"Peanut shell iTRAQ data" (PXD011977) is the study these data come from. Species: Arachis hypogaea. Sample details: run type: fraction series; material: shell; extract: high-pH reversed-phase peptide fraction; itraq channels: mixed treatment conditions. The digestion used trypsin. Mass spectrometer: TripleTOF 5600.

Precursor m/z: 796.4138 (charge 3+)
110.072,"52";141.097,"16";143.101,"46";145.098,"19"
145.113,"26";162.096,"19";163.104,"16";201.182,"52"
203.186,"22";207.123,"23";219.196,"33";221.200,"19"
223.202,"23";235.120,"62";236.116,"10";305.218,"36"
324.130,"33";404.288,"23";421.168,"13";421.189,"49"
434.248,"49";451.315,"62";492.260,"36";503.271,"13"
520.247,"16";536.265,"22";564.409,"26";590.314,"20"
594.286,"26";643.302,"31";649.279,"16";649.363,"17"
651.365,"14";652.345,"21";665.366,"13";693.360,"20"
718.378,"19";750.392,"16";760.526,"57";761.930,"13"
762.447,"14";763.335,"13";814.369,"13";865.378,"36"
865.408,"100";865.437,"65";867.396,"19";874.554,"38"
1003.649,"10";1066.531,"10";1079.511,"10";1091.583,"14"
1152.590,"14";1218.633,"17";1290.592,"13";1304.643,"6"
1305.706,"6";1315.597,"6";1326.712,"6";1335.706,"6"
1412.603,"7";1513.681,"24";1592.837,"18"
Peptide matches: {"[+304.2054]-EC[+57.0215]VGDPHADVENPVLK[+304.2054]": 0.99}
Mods: an iTRAQ 8-plex tag on the N-terminus, carbamidomethylation on C2 and an iTRAQ 8-plex tag on K16
Formula: C89[13C]14H167N27[15N]2O33S
Monoisotopic mass: 2386.2412 Da
Explained intensity: 36%
Backbone bonds with an ion: 9 of 15
Identified fragments: 110.072 imm(H), 324.130 internal HAD, 434.248 b1+, 451.315 y1+, 564.409 y2+, 594.286 b2+, 643.302 b9++, 665.366 a3+, 693.360 b3+, 760.526 y4+, 761.930 y11++, 814.369 b12++, 865.408 b5+, 874.554 y5+, 1513.681 b11+